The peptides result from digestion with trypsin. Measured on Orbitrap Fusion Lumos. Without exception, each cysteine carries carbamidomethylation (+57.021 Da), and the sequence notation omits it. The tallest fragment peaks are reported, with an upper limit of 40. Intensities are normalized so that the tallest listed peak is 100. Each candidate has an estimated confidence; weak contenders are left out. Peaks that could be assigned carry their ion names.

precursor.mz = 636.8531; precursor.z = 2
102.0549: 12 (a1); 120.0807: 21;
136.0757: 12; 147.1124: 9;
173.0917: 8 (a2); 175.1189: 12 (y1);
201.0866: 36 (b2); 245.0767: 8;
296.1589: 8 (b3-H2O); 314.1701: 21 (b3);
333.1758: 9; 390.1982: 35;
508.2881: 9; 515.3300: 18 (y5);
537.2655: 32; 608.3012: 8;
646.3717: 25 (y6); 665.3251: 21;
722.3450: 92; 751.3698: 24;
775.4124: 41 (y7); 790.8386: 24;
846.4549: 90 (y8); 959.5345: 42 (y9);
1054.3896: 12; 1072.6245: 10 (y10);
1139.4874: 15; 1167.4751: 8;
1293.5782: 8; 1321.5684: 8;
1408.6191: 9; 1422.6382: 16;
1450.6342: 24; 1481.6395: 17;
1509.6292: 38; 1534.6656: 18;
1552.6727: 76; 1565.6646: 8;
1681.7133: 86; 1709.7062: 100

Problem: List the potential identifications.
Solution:
1) EALLAEMGVAIR (0.99)

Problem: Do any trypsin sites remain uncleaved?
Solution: Zero.